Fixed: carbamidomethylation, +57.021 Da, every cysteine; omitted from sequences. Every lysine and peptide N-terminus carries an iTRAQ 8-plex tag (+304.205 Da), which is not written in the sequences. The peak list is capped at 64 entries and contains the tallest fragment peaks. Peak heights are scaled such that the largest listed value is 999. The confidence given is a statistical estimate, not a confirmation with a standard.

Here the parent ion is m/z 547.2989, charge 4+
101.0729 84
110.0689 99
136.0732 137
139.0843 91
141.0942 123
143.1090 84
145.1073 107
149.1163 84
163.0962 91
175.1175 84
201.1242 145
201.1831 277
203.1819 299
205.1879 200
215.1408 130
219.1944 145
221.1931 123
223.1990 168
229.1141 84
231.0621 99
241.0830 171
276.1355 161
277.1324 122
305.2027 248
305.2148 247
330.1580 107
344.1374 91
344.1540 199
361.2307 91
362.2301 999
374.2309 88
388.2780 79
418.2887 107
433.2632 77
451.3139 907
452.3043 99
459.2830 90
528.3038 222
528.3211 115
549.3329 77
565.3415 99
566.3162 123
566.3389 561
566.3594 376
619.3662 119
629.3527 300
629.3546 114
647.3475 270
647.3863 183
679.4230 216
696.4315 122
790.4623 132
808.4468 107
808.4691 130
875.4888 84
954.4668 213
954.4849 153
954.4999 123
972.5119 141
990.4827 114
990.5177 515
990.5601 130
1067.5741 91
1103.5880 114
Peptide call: GPSTLDDLFQELDK
Reliability: high, 99%
Mods: only the fixed ones
Molecular formula: C83[13C]14H156N22[15N]2O32
Calculated monoisotopic mass: 2185.1728 Da
Error: -2.9 ppm
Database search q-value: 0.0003
Protein match: Protein S100 (S100G, A0ABI7W1P7)
Residues: 46-59
Stretches of unproven order: S3-D7, F9-Q10
Peaks accounted for: 362.2301 is b1, 451.3139 is y1, 459.2830 is b2, 528.3038 is b3-H2O, 566.3389 is y2, 629.3546 is b4-H2O, 647.3475 is y8-H2O++, 679.4230 is y3, 790.4623 is y4-H2O, 808.4691 is y4, 990.4827 is b7, 1103.5880 is b8

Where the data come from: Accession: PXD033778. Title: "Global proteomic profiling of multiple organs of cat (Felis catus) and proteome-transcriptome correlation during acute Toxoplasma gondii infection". Species: Felis catus. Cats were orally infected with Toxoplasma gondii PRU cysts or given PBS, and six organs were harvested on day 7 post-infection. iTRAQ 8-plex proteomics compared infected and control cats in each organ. The sample: time: 7 days post-infection. Proteins were digested with trypsin. MS used: TripleTOF 5600.